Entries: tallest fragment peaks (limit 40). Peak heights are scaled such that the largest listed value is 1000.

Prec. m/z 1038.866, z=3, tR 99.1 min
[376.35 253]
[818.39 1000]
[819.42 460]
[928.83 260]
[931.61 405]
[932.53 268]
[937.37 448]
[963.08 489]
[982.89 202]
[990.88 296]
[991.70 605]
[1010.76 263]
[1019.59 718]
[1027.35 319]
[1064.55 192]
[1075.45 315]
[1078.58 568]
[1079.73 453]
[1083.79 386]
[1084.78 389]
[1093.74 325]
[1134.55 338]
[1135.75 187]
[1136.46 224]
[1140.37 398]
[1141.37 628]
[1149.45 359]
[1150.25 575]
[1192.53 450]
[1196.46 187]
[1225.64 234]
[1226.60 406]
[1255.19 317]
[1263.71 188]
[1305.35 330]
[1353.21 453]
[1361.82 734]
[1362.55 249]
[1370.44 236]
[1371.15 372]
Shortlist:
  HVGPGVLSMANAGPNTNGSQFFIC[+125.0477]TIK[+229.1629] (0.90)
Mods: N-ethylmaleimide on C24 and a TMT 6/10/11-plex tag on K27
Formula: C135[13C]4H217N36[15N]O40S2
Theoretical neutral mass: 3113.5630 Da
Explained intensity: 37%
Source protein: Peptidyl-prolyl cis-trans isomerase F, mitochondrial (Ppif, Q99KR7)
Taxon: Mus musculus
Precursor neutral mass: 3113.576 Da
Ions assigned: [(818.39, "y4"), (1078.58, "y6"), (819.42, "y4 iso1"), (1079.73, "y6 iso1"), (931.61, "y5"), (1083.79, "y17²⁺"), (1149.45, "b23²⁺"), (1134.55, "b12"), (990.88, "y15²⁺"), (932.53, "y5 iso1"), (1010.76, "b21-NH3²⁺"), (376.35, "y1"), (1362.55, "y23²⁺"), (1370.44, "b26²⁺"), (1225.64, "y7")]

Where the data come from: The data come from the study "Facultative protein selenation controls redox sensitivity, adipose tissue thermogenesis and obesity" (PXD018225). This one is from Mus musculus. Peptides were produced with trypsin as the protease. How were the spectra acquired? On LTQ Orbitrap Velos, using CID. Expect fragment mass errors of up to 0.5 m/z.